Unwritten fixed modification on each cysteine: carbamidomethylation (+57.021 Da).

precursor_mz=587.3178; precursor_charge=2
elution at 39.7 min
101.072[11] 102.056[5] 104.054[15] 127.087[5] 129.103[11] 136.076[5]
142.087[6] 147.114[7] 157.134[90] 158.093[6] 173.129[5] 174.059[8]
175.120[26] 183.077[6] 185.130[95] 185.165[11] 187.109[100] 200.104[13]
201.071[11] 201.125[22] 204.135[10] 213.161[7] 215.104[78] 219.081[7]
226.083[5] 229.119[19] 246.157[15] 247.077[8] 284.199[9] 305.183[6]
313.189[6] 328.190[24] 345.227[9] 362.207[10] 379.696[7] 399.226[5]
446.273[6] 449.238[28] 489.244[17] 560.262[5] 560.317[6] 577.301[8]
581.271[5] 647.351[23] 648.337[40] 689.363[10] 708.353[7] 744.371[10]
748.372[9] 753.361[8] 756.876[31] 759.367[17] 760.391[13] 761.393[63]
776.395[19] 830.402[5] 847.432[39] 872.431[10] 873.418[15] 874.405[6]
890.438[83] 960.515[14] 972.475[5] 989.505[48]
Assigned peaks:
ion	m/z
b2	185.130
a2	157.134
y8	890.438
y7	761.393
y9	989.505
y1	175.120
y6	647.351
internal VE-CO	201.125
internal VE	229.119
y8-NH3	873.418
internal LV-CO	185.165
y8-H2O	872.431
y7-NH3	744.371
b3	284.199
y3	345.227
internal LV	213.161
y5	560.317
y4	446.273
y1-NH3	158.093
y9-NH3	972.475
imm E	102.056
What it could be:
* ALVENSNTGLR | 99%
Modified residues: none
Formula: C48H84N16O18
Error: +5.2 ppm
Bond coverage: 8 of 10
Organism: Candida albicans
Precursor neutral mass: 1172.621 Da

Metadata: The sample derives from Candida albicans. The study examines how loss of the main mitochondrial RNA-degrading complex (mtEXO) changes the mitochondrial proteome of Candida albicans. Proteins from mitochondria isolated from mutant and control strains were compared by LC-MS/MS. The sample: material: isolated mitochondria; extract: FASP trypsin digest. Peptides were produced with trypsin as the protease. Note that the data were acquired on LTQ Orbitrap Elite with HCD fragmentation.